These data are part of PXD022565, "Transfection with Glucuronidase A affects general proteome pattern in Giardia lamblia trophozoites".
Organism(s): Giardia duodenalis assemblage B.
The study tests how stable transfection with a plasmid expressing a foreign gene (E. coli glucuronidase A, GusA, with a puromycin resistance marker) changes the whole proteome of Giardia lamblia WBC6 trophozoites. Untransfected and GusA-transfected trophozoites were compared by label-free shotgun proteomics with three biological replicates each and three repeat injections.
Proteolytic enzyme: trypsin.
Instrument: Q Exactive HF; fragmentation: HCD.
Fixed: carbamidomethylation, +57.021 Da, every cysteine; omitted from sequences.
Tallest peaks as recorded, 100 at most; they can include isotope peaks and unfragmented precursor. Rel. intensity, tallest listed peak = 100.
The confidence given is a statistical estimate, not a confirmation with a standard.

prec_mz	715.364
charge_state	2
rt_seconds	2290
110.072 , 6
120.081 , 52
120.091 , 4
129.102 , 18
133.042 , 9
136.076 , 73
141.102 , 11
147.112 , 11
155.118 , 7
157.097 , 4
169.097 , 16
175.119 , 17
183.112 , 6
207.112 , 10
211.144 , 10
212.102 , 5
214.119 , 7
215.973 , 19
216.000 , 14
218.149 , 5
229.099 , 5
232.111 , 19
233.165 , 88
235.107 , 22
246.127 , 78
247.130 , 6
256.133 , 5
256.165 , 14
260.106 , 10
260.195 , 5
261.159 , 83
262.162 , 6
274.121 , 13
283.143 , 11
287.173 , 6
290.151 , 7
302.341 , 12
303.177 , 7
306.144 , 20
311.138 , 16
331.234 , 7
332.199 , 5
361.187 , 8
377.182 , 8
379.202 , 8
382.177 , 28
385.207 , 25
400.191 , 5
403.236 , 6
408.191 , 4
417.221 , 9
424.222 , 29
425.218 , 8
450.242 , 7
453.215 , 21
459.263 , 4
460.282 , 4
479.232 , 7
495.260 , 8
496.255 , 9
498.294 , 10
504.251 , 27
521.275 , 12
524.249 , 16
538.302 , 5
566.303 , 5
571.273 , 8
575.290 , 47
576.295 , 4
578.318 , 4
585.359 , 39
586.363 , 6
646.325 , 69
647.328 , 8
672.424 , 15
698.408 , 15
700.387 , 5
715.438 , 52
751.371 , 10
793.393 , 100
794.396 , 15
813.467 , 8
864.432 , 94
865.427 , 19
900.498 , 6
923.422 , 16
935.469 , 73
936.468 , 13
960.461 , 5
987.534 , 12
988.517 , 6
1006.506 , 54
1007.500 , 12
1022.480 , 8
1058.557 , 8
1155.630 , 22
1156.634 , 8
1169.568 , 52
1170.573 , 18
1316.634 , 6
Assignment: IFYAAAFAASNQR
ID confidence: secure, 99%
PTMs: none; Molecular formula: C66H96N18O18; Share of listed intensity explained: 61%; Backbone bonds with an ion: 12 of 12; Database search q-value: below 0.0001; Order taken from the database: none
Interpreted peaks: 793.393 -> y7, 864.432 -> y8, 233.165 -> a2, 261.159 -> b2, 136.076 -> Imm-Y, 935.469 -> y9, 646.325 -> y6, 1006.506 -> y10, 1169.568 -> y11, 120.081 -> Imm-F, 575.290 -> y5, 424.222 -> b3, 382.177 -> int FYA, 504.251 -> y4, 235.107 -> int YA, 453.215 -> int FYAA, 306.144 -> int YAA, 1170.573 -> y11+i, 175.119 -> y1, 311.138 -> int FY, 794.396 -> y7+i, 936.468 -> y9+i, 1007.500 -> y10+i, 283.143 -> int FY-CO, 207.112 -> int YA-CO, 417.221 -> y3, 377.182 -> int YAAA, 361.187 -> int AAAF, 647.328 -> y6+i, 495.260 -> b4, 290.151 -> int AAF, 303.177 -> y2, 214.119 -> int AAA, 1316.634 -> y12, 262.162 -> b2+i, 538.302 -> a5, 566.303 -> b5, 400.191 -> y3-NH3, 576.295 -> y5+i